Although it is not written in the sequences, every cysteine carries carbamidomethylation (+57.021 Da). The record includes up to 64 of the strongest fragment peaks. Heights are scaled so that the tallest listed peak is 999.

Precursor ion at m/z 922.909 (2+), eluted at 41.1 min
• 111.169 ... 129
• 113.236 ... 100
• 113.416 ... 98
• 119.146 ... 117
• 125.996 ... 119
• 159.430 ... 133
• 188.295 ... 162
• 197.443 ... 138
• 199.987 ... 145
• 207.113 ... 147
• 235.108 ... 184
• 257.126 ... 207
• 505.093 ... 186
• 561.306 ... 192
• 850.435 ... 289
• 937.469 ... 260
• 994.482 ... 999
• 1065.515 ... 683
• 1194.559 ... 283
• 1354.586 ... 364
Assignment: SFQQCEAGSSTTGELSR (99%)
Modified residues: only the fixed ones; Matched intensity: 73%; Backbone bonds with an ion: 8 of 16; Source protein: Cytoskeleton-associated protein 2-like (CKAP2L, Q8IYA6); Protein's organism: Homo sapiens; Precursor neutral mass: 1843.803 Da; Order not fixed by the main ion series: S1-F2, S10-T12, G13-R17
Matched peaks: a2 = 207.113 | b2 = 235.108 | internal-QQ = 257.126 | y5 = 561.306 | y8 = 850.435 | y9 = 937.469 | y10 = 994.482 | y11 = 1065.515 | y12 = 1194.559 | y13 = 1354.586

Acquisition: The analysed material came from Homo sapiens. Sample conditions: strain: HCCLM3; material: cells; treatment: ionizing irradiation; extract: CRTC2 pull-down, tryptic digest. Peptides were produced with trypsin as the protease. Peptides were fragmented with HCD and the spectra were recorded on Orbitrap Eclipse.